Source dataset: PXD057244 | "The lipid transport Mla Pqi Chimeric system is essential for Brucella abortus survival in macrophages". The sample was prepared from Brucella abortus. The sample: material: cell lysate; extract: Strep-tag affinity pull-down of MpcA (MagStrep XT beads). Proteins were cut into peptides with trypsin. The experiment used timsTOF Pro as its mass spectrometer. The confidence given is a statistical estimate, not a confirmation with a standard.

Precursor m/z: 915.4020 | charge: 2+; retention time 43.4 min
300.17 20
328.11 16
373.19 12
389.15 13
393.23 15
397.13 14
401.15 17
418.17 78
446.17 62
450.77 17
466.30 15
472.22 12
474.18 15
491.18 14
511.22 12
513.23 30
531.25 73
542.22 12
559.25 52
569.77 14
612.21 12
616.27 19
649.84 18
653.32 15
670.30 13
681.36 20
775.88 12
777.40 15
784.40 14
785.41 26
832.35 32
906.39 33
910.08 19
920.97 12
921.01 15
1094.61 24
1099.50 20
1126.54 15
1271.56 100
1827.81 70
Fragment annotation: 1271.56 y11; 531.25 a5; 446.17 b4; 559.25 b5; 906.39 p-H2O++; 832.35 b8; 681.36 y5; 616.27 b6; 389.15 internal SDW; 472.22 internal DWLG
Top hit: GSDWLGDTDAMEYLTR
Posterior probability: 90%
Formula: C78H116N20O29S
Calculated monoisotopic mass: 1828.7938 Da
Matched intensity: 41%
Backbone bonds with an ion: 5 of 15
From protein: Succinate dehydrogenase flavoprotein subunit (sdhA, Q57AZ4)
Protein positions: 90-105
Taxon: Brucella abortus
Neutral mass: 1828.789 Da